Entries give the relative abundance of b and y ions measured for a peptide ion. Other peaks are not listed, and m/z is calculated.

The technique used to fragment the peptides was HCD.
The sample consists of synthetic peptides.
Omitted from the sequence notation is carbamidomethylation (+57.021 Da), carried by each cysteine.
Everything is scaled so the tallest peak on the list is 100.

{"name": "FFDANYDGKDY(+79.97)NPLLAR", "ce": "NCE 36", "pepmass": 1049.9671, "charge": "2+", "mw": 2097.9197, "peakList": [[175.119, 64, "y1"], [246.156, 52, "y2"], [295.144, 32, "b2"], [359.240, 54, "y3"], [410.171, 86, "b3"], [472.324, 7, "y4"], [569.377, 90, "y5"], [613.800, 29, "y10++"], [671.314, 20, "y11++"], [683.420, 32, "y6"], [752.845, 8, "y12++"], [845.385, 12, "y14++"], [926.450, 60, "y7"], [1041.476, 80, "y8"], [1169.571, 24, "y9"], [1226.593, 100, "y10"], [1341.620, 40, "y11"], [1504.683, 24, "y12"]]}

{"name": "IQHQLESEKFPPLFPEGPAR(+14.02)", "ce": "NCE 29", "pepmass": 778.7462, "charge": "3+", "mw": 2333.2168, "peakList": [[242.150, 9, "b2"], [320.674, 8, "y6++"], [379.209, 9, "b3"], [394.208, 5, "y7++"], [414.246, 6, "y4"], [499.277, 3, "y9++"], [507.267, 8, "b4"], [547.285, 3, "b9++"], [547.803, 100, "y10++"], [620.352, 3, "b5"], [620.820, 8, "b10++"], [621.338, 7, "y11++"], [640.341, 30, "y6"], [669.346, 10, "b11++"], [749.394, 5, "b6"], [774.414, 2, "b13++"], [787.410, 13, "y7"], [847.949, 7, "b14++"], [857.944, 6, "y15++"], [900.494, 5, "y8"], [914.486, 7, "y16++"], [965.469, 7, "b8"], [978.515, 7, "y17++"], [997.547, 21, "y9"], [1093.564, 8, "b9"], [1094.599, 39, "y10"], [1240.632, 15, "b10"], [1241.668, 12, "y11"]]}

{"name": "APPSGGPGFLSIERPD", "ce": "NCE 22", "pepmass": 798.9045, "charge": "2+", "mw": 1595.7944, "peakList": [[169.097, 35, "b2"], [231.098, 10, "y2"], [266.150, 4, "b3"], [353.182, 6, "b4"], [387.199, 6, "y3"], [410.203, 6, "b5"], [467.225, 12, "b6"], [516.241, 6, "y4"], [629.325, 3, "y5"], [683.859, 17, "b14++"], [714.859, 63, "y14++"], [716.357, 10, "y6"], [732.386, 4, "b15++"], [763.386, 100, "y15++"], [768.367, 7, "b9"], [829.441, 8, "y7"], [881.452, 6, "b10"], [968.484, 2, "b11"], [976.510, 2, "y8"], [1033.531, 1, "y9"], [1081.568, 3, "b12"], [1130.584, 10, "y10"], [1187.605, 6, "y11"], [1210.610, 3, "b13"], [1244.627, 6, "y12"], [1331.659, 5, "y13"], [1366.711, 3, "b14"], [1428.712, 38, "y14"]]}